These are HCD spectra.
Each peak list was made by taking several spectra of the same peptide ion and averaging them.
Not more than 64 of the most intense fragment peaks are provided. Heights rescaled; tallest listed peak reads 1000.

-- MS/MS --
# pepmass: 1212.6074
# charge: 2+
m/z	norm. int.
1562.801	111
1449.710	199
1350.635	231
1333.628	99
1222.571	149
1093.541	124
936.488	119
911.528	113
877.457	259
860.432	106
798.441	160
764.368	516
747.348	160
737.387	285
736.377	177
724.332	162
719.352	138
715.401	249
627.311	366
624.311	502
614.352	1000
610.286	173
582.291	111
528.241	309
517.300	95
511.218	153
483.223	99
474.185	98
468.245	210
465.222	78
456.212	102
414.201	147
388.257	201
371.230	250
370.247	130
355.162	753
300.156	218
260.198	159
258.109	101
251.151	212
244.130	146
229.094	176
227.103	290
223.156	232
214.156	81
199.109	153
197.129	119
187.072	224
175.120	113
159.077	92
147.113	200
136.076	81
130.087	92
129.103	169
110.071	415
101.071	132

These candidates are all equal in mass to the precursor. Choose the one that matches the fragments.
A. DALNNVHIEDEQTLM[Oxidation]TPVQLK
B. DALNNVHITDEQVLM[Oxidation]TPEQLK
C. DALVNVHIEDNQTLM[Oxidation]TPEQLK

Final answer: B, DALNNVHITDEQVLM[Oxidation]TPEQLK. b and y ions with a match: 10 for A, 18 for B and 10 for C.

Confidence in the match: 99%
Ion assignments: 101.071: imm Q, 110.071: imm H, 129.103: y1-H2O, 130.087: y1-NH3, 147.113: y1, 159.077: a2, 187.072: b2, 199.109: int. TP, 223.156: int. HI-CO, 227.103: int. PE, 229.094: int. NN, 251.151: int. HI, 258.109: int. EQ, 260.198: y2, 300.156: b3, 355.162: int. PEQ, 370.247: y3-H2O, 371.230: y3-NH3, 388.257: y3, 414.201: b4, 456.212: int. TPEQ, 465.222: int. NNVH, 468.245: int. PEQL, 474.185: int. TDEQ, 511.218: b5-NH3, 517.300: y4, 528.241: b5, 610.286: b6-NH3, 614.352: y5, 627.311: b6, 715.401: y6, 736.377: a7, 747.348: b7-NH3, 764.368: b7, 798.441: y7-CH4SO, 860.432: b8-NH3, 877.457: b8, 911.528: y8-CH4SO, 1093.541: b10, 1222.571: b11, 1350.635: b12, 1449.710: b13, 1562.801: b14